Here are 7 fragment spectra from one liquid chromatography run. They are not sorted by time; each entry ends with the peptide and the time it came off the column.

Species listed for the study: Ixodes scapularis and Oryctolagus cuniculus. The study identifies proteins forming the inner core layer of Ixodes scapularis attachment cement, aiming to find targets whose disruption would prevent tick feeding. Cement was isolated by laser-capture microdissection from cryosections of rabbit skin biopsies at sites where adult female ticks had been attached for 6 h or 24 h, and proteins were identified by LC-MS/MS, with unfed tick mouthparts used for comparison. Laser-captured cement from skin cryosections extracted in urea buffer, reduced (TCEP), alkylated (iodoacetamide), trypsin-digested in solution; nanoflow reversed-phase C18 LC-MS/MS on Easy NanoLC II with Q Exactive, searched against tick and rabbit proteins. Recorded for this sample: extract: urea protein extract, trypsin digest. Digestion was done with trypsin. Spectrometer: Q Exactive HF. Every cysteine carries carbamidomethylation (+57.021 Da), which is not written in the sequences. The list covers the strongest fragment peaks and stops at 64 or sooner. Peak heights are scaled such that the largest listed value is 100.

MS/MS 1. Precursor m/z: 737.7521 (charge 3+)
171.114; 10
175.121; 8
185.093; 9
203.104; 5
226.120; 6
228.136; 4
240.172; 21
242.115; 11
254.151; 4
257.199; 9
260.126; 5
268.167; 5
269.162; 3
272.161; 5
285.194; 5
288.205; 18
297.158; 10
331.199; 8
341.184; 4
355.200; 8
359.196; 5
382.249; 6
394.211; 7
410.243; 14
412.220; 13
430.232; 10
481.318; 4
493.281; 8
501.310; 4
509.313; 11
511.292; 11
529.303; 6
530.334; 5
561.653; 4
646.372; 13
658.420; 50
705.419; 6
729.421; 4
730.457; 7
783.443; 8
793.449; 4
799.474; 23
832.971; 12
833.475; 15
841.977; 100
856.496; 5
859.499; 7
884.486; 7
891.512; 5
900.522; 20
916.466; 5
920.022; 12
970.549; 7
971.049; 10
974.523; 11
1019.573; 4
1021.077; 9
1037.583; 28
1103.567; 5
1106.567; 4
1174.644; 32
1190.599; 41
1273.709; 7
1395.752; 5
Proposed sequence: AVTTGVPGAALVHHTPTLAELR (confidence 98%)
Fragment ions:
171.114; 10 b2
175.121; 8 y1
185.093; 9 int(TT-H2O)
203.104; 5 int(TT)
226.120; 6 int(PGA)
228.136; 4 unknown
240.172; 21 unknown
242.115; 11 int(TTG-H2O)
254.151; 4 b3-H2O
257.199; 9 unknown
260.126; 5 int(TTG)
268.167; 5 unknown
269.162; 3 unknown
272.161; 5 b3
285.194; 5 unknown
288.205; 18 y2
297.158; 10 int(PGAA)
331.199; 8 unknown
341.184; 4 unknown
355.200; 8 b4-H2O
359.196; 5 int(VTTG)
382.249; 6 unknown
394.211; 7 unknown
410.243; 14 int(PGAAL)
412.220; 13 b5-H2O
430.232; 10 b5
481.318; 4 unknown
493.281; 8 unknown
501.310; 4 a6
509.313; 11 int(PGAALV)
511.292; 11 b6-H2O
529.303; 6 b6
530.334; 5 unknown
561.653; 4 unknown
646.372; 13 unknown
658.420; 50 unknown
705.419; 6 unknown
729.421; 4 y13++
730.457; 7 unknown
783.443; 8 unknown
793.449; 4 y15++
799.474; 23 y7
832.971; 12 y16-H2O++
833.475; 15 y16-H2O++ M+1
841.977; 100 y16++
856.496; 5 unknown
859.499; 7 unknown
884.486; 7 unknown
891.512; 5 y17++
900.522; 20 y8
916.466; 5 unknown
920.022; 12 y18++
970.549; 7 y19++
971.049; 10 y19++ M+1
974.523; 11 unknown
1019.573; 4 y9-H2O
1021.077; 9 y20++
1037.583; 28 y9
1103.567; 5 unknown
1106.567; 4 unknown
1174.644; 32 unknown
1190.599; 41 unknown
1273.709; 7 y11
1395.752; 5 unknown
Retention time: 82.2 min

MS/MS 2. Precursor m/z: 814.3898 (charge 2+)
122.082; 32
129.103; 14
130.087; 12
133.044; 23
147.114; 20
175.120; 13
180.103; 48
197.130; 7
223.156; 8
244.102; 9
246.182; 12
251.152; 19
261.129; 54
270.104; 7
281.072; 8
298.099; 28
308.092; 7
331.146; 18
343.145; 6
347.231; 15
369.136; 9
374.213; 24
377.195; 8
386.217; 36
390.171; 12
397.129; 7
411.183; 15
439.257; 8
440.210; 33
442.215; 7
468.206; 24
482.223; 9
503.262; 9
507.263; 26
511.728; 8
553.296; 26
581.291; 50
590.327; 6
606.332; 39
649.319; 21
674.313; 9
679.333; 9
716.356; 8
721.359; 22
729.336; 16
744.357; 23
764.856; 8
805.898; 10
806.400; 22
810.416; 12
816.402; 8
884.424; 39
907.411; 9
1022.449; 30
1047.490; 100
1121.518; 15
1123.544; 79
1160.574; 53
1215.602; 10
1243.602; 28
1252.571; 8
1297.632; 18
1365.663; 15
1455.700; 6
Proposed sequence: VACHLYYDVCTVK (confidence 99%)
Fragment ions:
122.082; 32 unknown
129.103; 14 y1-H2O
130.087; 12 y1-NH3
133.044; 23 imm C(cam)
147.114; 20 y1
175.120; 13 unknown
180.103; 48 unknown
197.130; 7 unknown
223.156; 8 int(HL-CO)
244.102; 9 unknown
246.182; 12 y2
251.152; 19 int(HL)
261.129; 54 unknown
270.104; 7 int(CH-CO)
281.072; 8 unknown
298.099; 28 int(CH)
308.092; 7 unknown
331.146; 18 b3
343.145; 6 unknown
347.231; 15 y3
369.136; 9 int(ACH)
374.213; 24 unknown
377.195; 8 unknown
386.217; 36 unknown
390.171; 12 unknown
397.129; 7 unknown
411.183; 15 int(CHL)
439.257; 8 unknown
440.210; 33 a4
442.215; 7 unknown
468.206; 24 b4
482.223; 9 int(ACHL)
503.262; 9 unknown
507.263; 26 y4
511.728; 8 b8++
553.296; 26 a5
581.291; 50 b5
590.327; 6 unknown
606.332; 39 y5
649.319; 21 y10++
674.313; 9 unknown
679.333; 9 unknown
716.356; 8 a6
721.359; 22 y6
729.336; 16 y11++
744.357; 23 b6
764.856; 8 y12++
805.898; 10 unknown
806.400; 22 unknown
810.416; 12 unknown
816.402; 8 unknown
884.424; 39 y7
907.411; 9 b7
1022.449; 30 b8
1047.490; 100 y8
1121.518; 15 b9
1123.544; 79 unknown
1160.574; 53 y9
1215.602; 10 unknown
1243.602; 28 unknown
1252.571; 8 unknown
1297.632; 18 y10
1365.663; 15 unknown
1455.700; 6 unknown
Retention time: 69.4 min

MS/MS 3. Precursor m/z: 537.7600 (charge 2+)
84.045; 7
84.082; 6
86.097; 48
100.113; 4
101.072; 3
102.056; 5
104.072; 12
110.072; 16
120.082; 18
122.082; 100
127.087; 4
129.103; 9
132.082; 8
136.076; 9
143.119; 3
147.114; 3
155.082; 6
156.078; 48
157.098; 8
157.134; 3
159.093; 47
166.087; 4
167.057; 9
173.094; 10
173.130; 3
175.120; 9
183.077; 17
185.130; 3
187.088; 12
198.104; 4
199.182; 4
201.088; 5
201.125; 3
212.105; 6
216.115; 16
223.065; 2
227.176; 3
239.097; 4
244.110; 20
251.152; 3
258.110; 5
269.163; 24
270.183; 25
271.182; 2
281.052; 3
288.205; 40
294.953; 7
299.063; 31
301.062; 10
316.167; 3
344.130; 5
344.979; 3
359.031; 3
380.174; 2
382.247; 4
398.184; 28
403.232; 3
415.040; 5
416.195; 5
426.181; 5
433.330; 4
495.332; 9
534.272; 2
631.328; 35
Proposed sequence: EAGWPMDIR (confidence 99%)
Fragment ions:
84.045; 7 imm E-H2O
84.082; 6 unknown
86.097; 48 imm L/I
100.113; 4 unknown
101.072; 3 unknown
102.056; 5 a1
104.072; 12 unknown
110.072; 16 unknown
120.082; 18 unknown
122.082; 100 unknown
127.087; 4 unknown
129.103; 9 unknown
132.082; 8 unknown
136.076; 9 unknown
143.119; 3 unknown
147.114; 3 unknown
155.082; 6 unknown
156.078; 48 unknown
157.098; 8 unknown
157.134; 3 unknown
159.093; 47 imm W
166.087; 4 unknown
167.057; 9 unknown
173.094; 10 a2
173.130; 3 unknown
175.120; 9 y1
183.077; 17 b2-H2O
185.130; 3 unknown
187.088; 12 unknown
198.104; 4 unknown
199.182; 4 unknown
201.088; 5 b2
201.125; 3 unknown
212.105; 6 unknown
216.115; 16 unknown
223.065; 2 unknown
227.176; 3 unknown
239.097; 4 unknown
244.110; 20 unknown
251.152; 3 unknown
258.110; 5 b3
269.163; 24 unknown
270.183; 25 unknown
271.182; 2 unknown
281.052; 3 unknown
288.205; 40 y2
294.953; 7 unknown
299.063; 31 unknown
301.062; 10 unknown
316.167; 3 y5++
344.130; 5 int(PMD)
344.979; 3 unknown
359.031; 3 unknown
380.174; 2 unknown
382.247; 4 unknown
398.184; 28 unknown
403.232; 3 y3
415.040; 5 unknown
416.195; 5 unknown
426.181; 5 b4-H2O
433.330; 4 unknown
495.332; 9 unknown
534.272; 2 y4
631.328; 35 y5
Retention time: 87.2 min

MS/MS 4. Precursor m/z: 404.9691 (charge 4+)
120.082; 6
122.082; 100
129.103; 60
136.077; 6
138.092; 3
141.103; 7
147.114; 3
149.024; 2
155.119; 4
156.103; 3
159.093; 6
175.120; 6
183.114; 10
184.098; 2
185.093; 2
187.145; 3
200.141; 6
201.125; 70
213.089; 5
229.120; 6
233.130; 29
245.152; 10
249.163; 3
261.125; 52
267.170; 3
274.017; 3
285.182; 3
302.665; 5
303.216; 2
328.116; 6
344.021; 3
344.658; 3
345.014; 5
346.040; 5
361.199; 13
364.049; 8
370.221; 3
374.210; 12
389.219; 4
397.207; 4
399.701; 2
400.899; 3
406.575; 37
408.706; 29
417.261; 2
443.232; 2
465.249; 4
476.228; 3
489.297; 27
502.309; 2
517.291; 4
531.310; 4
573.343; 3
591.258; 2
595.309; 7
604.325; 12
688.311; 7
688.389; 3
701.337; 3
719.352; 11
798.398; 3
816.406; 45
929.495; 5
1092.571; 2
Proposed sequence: DLAKPYIPDDWRK (confidence 99%)
Fragment ions:
120.082; 6 unknown
122.082; 100 unknown
129.103; 60 y1-H2O
136.077; 6 imm Y
138.092; 3 unknown
141.103; 7 unknown
147.114; 3 y1
149.024; 2 unknown
155.119; 4 unknown
156.103; 3 unknown
159.093; 6 imm W
175.120; 6 unknown
183.114; 10 unknown
184.098; 2 unknown
185.093; 2 unknown
187.145; 3 unknown
200.141; 6 unknown
201.125; 70 a2
213.089; 5 unknown
229.120; 6 b2
233.130; 29 unknown
245.152; 10 y3++
249.163; 3 unknown
261.125; 52 unknown
267.170; 3 unknown
274.017; 3 unknown
285.182; 3 unknown
302.665; 5 y4++
303.216; 2 y2
328.116; 6 int(PDD)
344.021; 3 unknown
344.658; 3 unknown
345.014; 5 unknown
346.040; 5 unknown
361.199; 13 unknown
364.049; 8 unknown
370.221; 3 unknown
374.210; 12 int(PYI)
389.219; 4 int(KPY)
397.207; 4 y9+++
399.701; 2 y6-H2O++
400.899; 3 unknown
406.575; 37 unknown
408.706; 29 y6++
417.261; 2 unknown
443.232; 2 unknown
465.249; 4 y7++
476.228; 3 unknown
489.297; 27 y3
502.309; 2 int(KPYI)
517.291; 4 unknown
531.310; 4 unknown
573.343; 3 unknown
591.258; 2 unknown
595.309; 7 y9++
604.325; 12 y4
688.311; 7 unknown
688.389; 3 unknown
701.337; 3 y5-H2O
719.352; 11 y5
798.398; 3 y6-H2O
816.406; 45 y6
929.495; 5 y7
1092.571; 2 unknown
Retention time: 74.4 min

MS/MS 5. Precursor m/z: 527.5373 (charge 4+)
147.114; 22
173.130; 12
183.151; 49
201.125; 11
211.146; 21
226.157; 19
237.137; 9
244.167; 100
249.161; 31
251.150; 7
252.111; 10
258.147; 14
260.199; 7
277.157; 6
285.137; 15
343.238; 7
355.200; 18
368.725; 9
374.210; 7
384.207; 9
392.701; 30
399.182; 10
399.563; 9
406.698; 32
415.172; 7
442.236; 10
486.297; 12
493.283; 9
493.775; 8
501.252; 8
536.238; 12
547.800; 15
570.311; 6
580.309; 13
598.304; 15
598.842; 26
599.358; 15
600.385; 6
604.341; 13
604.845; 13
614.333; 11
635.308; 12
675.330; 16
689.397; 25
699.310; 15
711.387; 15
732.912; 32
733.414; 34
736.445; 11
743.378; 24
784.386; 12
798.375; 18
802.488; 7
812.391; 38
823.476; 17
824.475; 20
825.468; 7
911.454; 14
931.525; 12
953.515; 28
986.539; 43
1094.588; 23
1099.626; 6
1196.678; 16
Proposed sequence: IYNHFHVPIYSHLLEPK (confidence 99%)
Fragment ions:
147.114; 22 y1
173.130; 12 unknown
183.151; 49 unknown
201.125; 11 unknown
211.146; 21 unknown
226.157; 19 y2-H2O
237.137; 9 unknown
244.167; 100 y2
249.161; 31 a2
251.150; 7 unknown
252.111; 10 unknown
258.147; 14 unknown
260.199; 7 unknown
277.157; 6 b2
285.137; 15 unknown
343.238; 7 unknown
355.200; 18 y3-H2O
368.725; 9 y6++
374.210; 7 int(PIY)
384.207; 9 int(FHV)
392.701; 30 unknown
399.182; 10 int(NHF)
399.563; 9 y10+++
406.698; 32 b6++
415.172; 7 unknown
442.236; 10 unknown
486.297; 12 y4
493.283; 9 int(HLLE)
493.775; 8 y8++
501.252; 8 int(IYSH)
536.238; 12 int(NHFH)
547.800; 15 unknown
570.311; 6 unknown
580.309; 13 unknown
598.304; 15 int(PIYSH)
598.842; 26 y10++
599.358; 15 unknown
600.385; 6 unknown
604.341; 13 unknown
604.845; 13 unknown
614.333; 11 unknown
635.308; 12 unknown
675.330; 16 b5
689.397; 25 unknown
699.310; 15 unknown
711.387; 15 int(PIYSHL)
732.912; 32 unknown
733.414; 34 unknown
736.445; 11 y6
743.378; 24 unknown
784.386; 12 unknown
798.375; 18 unknown
802.488; 7 unknown
812.391; 38 b6
823.476; 17 y7
824.475; 20 unknown
825.468; 7 unknown
911.454; 14 b7
931.525; 12 unknown
953.515; 28 unknown
986.539; 43 y8
1094.588; 23 unknown
1099.626; 6 y9
1196.678; 16 y10
Retention time: 85.4 min

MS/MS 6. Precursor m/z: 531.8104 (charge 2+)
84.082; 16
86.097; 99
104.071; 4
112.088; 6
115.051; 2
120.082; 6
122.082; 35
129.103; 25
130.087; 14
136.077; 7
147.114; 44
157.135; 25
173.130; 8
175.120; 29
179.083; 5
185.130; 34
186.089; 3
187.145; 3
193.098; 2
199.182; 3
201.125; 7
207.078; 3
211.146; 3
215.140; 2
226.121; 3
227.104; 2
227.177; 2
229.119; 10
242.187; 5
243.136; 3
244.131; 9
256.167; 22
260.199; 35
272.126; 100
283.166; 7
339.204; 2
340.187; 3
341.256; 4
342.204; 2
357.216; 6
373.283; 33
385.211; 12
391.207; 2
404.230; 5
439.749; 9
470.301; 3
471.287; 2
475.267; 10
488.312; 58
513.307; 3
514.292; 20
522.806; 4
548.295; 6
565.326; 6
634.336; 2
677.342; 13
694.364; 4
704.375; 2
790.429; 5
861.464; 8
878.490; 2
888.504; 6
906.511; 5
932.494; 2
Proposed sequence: LAAIESFRR (confidence 99%)
Fragment ions:
84.082; 16 unknown
86.097; 99 imm L/I
104.071; 4 unknown
112.088; 6 imm R-NH3
115.051; 2 unknown
120.082; 6 imm F
122.082; 35 unknown
129.103; 25 unknown
130.087; 14 unknown
136.077; 7 unknown
147.114; 44 unknown
157.135; 25 a2
173.130; 8 unknown
175.120; 29 y1
179.083; 5 unknown
185.130; 34 b2
186.089; 3 unknown
187.145; 3 unknown
193.098; 2 unknown
199.182; 3 unknown
201.125; 7 unknown
207.078; 3 unknown
211.146; 3 unknown
215.140; 2 unknown
226.121; 3 unknown
227.104; 2 unknown
227.177; 2 unknown
229.119; 10 unknown
242.187; 5 unknown
243.136; 3 unknown
244.131; 9 unknown
256.167; 22 b3
260.199; 35 unknown
272.126; 100 unknown
283.166; 7 y4++
339.204; 2 unknown
340.187; 3 unknown
341.256; 4 unknown
342.204; 2 unknown
357.216; 6 unknown
373.283; 33 unknown
385.211; 12 int(AAIE)
391.207; 2 unknown
404.230; 5 y6++
439.749; 9 y7++
470.301; 3 unknown
471.287; 2 unknown
475.267; 10 y8++
488.312; 58 unknown
513.307; 3 unknown
514.292; 20 unknown
522.806; 4 precursor-H2O++
548.295; 6 y4-NH3
565.326; 6 y4
634.336; 2 unknown
677.342; 13 y5-NH3
694.364; 4 y5
704.375; 2 unknown
790.429; 5 y6-NH3
861.464; 8 y7-NH3
878.490; 2 y7
888.504; 6 b8
906.511; 5 unknown
932.494; 2 y8-NH3
Retention time: 64.9 min

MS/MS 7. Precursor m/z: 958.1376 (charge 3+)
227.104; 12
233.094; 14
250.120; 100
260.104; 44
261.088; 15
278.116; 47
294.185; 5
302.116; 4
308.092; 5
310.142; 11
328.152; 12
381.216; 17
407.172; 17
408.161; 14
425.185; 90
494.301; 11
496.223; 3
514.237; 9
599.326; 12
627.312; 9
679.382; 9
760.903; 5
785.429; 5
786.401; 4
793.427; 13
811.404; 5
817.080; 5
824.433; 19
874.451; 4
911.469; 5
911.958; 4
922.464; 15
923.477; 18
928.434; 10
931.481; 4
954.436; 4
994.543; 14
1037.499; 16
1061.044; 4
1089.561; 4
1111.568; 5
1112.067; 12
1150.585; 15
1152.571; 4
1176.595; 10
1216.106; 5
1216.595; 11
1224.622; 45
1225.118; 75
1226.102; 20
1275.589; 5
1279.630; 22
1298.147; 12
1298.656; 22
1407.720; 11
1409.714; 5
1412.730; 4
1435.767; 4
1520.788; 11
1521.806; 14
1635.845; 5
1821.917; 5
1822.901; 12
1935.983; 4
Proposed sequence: NYFPETWLWDLKELDENGQLSFK (confidence 99%)
Fragment ions:
227.104; 12 int(PE)
233.094; 14 unknown
250.120; 100 a2
260.104; 44 b2-H2O
261.088; 15 b2-NH3
278.116; 47 b2
294.185; 5 y2
302.116; 4 int(WD)
308.092; 5 unknown
310.142; 11 int(PET-H2O)
328.152; 12 int(PET)
381.216; 17 y3
407.172; 17 b3-H2O
408.161; 14 b3-NH3
425.185; 90 b3
494.301; 11 y4
496.223; 3 unknown
514.237; 9 int(PETW)
599.326; 12 unknown
627.312; 9 unknown
679.382; 9 y6
760.903; 5 y13++
785.429; 5 unknown
786.401; 4 unknown
793.427; 13 y7
811.404; 5 unknown
817.080; 5 unknown
824.433; 19 unknown
874.451; 4 unknown
911.469; 5 y15++
911.958; 4 unknown
922.464; 15 y8
923.477; 18 unknown
928.434; 10 unknown
931.481; 4 unknown
954.436; 4 unknown
994.543; 14 unknown
1037.499; 16 y9
1061.044; 4 y17++
1089.561; 4 unknown
1111.568; 5 y18++
1112.067; 12 y18++ M+1
1150.585; 15 y10
1152.571; 4 unknown
1176.595; 10 unknown
1216.106; 5 y20-NH3++
1216.595; 11 unknown
1224.622; 45 y20++
1225.118; 75 y20++ M+1
1226.102; 20 unknown
1275.589; 5 unknown
1279.630; 22 y11
1298.147; 12 y21++
1298.656; 22 y21++ M+1
1407.720; 11 y12
1409.714; 5 unknown
1412.730; 4 unknown
1435.767; 4 unknown
1520.788; 11 unknown
1521.806; 14 unknown
1635.845; 5 y14
1821.917; 5 y15
1822.901; 12 unknown
1935.983; 4 unknown
Retention time: 125.8 min